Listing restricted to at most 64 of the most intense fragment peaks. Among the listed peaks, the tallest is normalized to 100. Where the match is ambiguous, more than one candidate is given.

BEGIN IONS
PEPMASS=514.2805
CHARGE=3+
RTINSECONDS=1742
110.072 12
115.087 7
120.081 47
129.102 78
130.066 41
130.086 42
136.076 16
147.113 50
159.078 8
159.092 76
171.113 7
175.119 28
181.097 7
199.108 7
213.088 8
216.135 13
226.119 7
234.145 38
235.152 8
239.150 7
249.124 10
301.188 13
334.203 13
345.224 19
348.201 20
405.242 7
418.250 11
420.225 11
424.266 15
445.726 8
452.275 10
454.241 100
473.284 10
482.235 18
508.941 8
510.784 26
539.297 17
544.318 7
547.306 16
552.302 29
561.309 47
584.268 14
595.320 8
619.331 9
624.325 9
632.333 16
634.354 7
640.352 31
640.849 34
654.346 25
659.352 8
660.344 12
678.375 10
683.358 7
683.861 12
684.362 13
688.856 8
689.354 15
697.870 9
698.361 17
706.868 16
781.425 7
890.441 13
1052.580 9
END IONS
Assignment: VRGRPEPDITWSK
ID confidence: 99%
Alternative assignments: none found
Molecular formula: C68H109N21O20
Theoretical neutral mass: 1539.8158 Da
Precursor mass error: +2.5 ppm
Share of listed intensity explained: 57%
Bonds covered: 7 of 12
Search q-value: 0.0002
Neutral mass: 1539.820 Da
Annotation:
  147.113 y1
  234.145 y2
  420.225 y3
  634.354 y5
  235.152 b4²⁺
  348.201 b6²⁺
  454.241 b8²⁺
  510.784 b9²⁺
  561.309 b10²⁺
  654.346 b11²⁺
  697.870 b12²⁺
  129.102 y1-H2O
  130.086 y1-NH3
  216.135 y2-H2O
  239.150 b2-NH3
  120.081 b2-NH3²⁺
  452.275 b4-NH3
  678.375 b6-NH3
  890.441 b8-NH3
  445.726 b8-NH3²⁺
  552.302 b10-H2O²⁺
  688.856 b12-H2O²⁺
  689.354 b12-NH3²⁺
  213.088 internal-PD
  159.092 W immonium

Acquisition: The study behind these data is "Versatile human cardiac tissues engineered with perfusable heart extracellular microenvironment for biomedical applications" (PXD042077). Sample: Sus scrofa domesticus. Experimental condition: material: decellularized heart extracellular matrix hydrogel. Digestion enzyme: trypsin. The fragmentation method was HCD, and the measurements were made on Q Exactive HF.